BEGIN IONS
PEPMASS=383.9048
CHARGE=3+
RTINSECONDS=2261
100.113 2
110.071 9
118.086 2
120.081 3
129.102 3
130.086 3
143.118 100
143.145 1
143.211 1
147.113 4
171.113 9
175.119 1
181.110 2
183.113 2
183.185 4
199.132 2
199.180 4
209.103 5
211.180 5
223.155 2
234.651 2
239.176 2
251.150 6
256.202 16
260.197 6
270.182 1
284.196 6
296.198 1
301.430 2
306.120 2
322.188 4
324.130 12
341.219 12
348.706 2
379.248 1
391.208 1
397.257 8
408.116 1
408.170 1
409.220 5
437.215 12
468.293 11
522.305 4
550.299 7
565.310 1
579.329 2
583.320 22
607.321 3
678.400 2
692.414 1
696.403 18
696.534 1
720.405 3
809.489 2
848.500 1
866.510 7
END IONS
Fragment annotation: {"y1 +K": 147.113, "y2 +L": 260.197, "y3 +H": 397.257, "y3^2": 199.132, "y4 +A": 468.293, "y4^2": 234.651, "y5 +D": 583.320, "y6 +L": 696.403, "y6^2": 348.706, "y7 +L": 809.489, "y8 +G": 866.510, "b1 +[Carbamidomethyl]-I": 171.113, "b2 +L": 284.196, "b3 +G": 341.219, "y1-H2O": 129.102, "y1-NH3": 130.086, "y3-H2O": 379.248, "y5-H2O": 565.310, "y6-H2O": 678.400, "y8-H2O": 848.500, "a1": 143.118, "a2": 256.202, "internal-AH-CO": 181.110, "internal-AH": 209.103, "internal-HL-CO": 223.155, "internal-HL": 251.150, "internal-AHL": 322.188, "internal-DAH": 324.130, "internal-LDAH": 437.215, "immonium H": 110.071}
Peptide call: [Carbamidomethyl]-ILGLLDAHLK (probable)
Elemental formula: C53H92N14O14
Precursor mass error: +0.7 ppm
Intensity explained: 82%
Cleavages seen: 9 of 9
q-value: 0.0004
Order not shown by the fragments: none

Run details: Sample: Equus caballus. The sample: material: embryo (conceptus). Enzyme used for proteolysis: trypsin. Fragment spectra were generated by HCD and measured on Q Exactive HF.